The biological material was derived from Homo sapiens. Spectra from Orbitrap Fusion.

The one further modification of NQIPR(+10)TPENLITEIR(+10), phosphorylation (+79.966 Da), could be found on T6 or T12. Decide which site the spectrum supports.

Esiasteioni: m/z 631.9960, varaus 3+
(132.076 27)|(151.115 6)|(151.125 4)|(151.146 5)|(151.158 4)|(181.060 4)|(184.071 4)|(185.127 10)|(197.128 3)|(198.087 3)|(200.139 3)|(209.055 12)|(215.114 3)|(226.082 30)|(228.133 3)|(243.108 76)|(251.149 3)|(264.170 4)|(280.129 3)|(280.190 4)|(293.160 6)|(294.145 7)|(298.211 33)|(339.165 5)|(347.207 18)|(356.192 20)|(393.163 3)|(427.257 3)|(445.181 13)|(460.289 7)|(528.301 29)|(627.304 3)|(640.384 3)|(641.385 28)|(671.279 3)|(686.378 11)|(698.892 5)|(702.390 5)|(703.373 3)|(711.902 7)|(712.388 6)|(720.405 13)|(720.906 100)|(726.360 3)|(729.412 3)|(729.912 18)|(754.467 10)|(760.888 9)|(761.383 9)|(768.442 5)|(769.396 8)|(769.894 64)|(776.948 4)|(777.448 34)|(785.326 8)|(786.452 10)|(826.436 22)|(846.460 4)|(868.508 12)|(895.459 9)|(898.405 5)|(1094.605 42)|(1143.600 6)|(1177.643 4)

The modification resides on T6; written in full, NQIPR(+10)T(ph)PENLITEIR(+10). Supporting ion data: y4 at 528.301, y5 at 641.385 and y9 at 1094.605. Fit: T6, not T12.

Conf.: 99%
Fragment ions:
185.127,y1
298.211,y2
427.257,y3
528.301,y4
641.385,y5
754.467,y6
868.508,y7
1094.605,y9
769.894,y12++
826.436,y13++
243.108,b2
356.192,b3
627.304,b10++
1177.643,y10-H3PO4
720.906,y12-H3PO4++
760.888,y12-H2O++
761.383,y12-NH3++
777.448,y13-H3PO4++
226.082,b2-NH3
339.165,b3-NH3
702.390,b6-H3PO4
215.114,a2
200.139,int NL-CO
228.133,int NL
264.170,int PR(+10)
445.181,int PR(+10)T(ph)
671.279,int PR(+10)T(ph)PE
785.326,int PR(+10)T(ph)PEN